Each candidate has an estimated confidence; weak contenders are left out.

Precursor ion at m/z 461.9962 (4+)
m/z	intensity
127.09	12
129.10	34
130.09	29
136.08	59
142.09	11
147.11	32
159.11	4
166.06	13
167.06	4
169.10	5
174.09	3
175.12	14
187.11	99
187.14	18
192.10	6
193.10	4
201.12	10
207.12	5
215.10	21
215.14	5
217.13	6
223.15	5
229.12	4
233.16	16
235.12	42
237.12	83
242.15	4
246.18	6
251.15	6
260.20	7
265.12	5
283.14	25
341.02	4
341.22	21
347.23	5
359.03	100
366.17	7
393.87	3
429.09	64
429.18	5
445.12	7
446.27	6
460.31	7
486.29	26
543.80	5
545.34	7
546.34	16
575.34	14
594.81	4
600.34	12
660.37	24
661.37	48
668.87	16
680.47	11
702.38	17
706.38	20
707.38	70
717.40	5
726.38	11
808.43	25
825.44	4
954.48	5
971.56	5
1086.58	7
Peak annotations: 147.11 (y(1)); 246.18 (y(2)); 702.38 (y(7)); 971.56 (y(9)); 486.29 (y(9)(2+)); 1086.58 (y(10)); 543.80 (y(10)(2+)); 600.34 (y(11)(2+)); 668.87 (y(12)(2+)); 717.40 (y(13)(2+)); 265.12 (b(2)); 129.10 (y(1)-H2O); 130.09 (y(1)-NH3); 237.12 (a(2)); 366.17 (internal HLD); 136.08 (imm Y)
Best match: TYFPHLDLRPGSSQVK 99%
Mods: none
Molecular formula: C84H129N23O24
Monoisotopic mass: 1843.9581 Da
Precursor mass error: -1.3 ppm
Share of listed intensity explained: 29%
Backbone bonds with an ion: 9 of 15
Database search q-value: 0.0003
Order not shown by the fragments: T1-Y2, L8-R9, P10-Q14

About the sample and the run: Protease: trypsin. Data acquired on Q Exactive Plus.